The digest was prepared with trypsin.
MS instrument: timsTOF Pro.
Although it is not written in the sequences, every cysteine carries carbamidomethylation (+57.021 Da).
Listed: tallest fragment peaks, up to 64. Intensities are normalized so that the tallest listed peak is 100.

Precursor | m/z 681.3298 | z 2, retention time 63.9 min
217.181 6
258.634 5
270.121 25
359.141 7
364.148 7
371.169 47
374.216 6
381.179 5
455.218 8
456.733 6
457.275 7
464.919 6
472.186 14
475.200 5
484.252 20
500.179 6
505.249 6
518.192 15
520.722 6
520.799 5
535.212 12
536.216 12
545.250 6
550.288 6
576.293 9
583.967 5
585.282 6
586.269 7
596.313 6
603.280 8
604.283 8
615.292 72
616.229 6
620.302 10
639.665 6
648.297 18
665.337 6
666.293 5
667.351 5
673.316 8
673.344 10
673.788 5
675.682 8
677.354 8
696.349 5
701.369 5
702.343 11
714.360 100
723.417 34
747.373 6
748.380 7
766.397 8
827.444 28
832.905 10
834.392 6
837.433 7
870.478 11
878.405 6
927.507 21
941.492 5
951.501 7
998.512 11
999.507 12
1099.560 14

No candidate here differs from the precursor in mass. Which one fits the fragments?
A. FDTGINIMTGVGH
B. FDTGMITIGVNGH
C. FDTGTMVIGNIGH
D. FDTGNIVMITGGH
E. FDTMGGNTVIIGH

Answer: D
Ion types: b and y; matched: 7 for A, 6 for B, 5 for C, 15 for D and 4 for E.

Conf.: 99%
Peak annotations: 270.121: y3 | 371.169: y4 | 484.252: y5 | 615.292: y6 | 714.360: y7 | 827.444: y8 | 941.492: y9 | 998.512: y10 | 1099.560: y11 | 550.288: y11 2+ | 364.148: b3 | 535.212: b5 | 648.297: b6 | 747.373: b7 | 878.405: b8 | 696.349: y7-H2O | 518.192: b5-NH3 | 620.302: a6 | 999.507: y10 iso1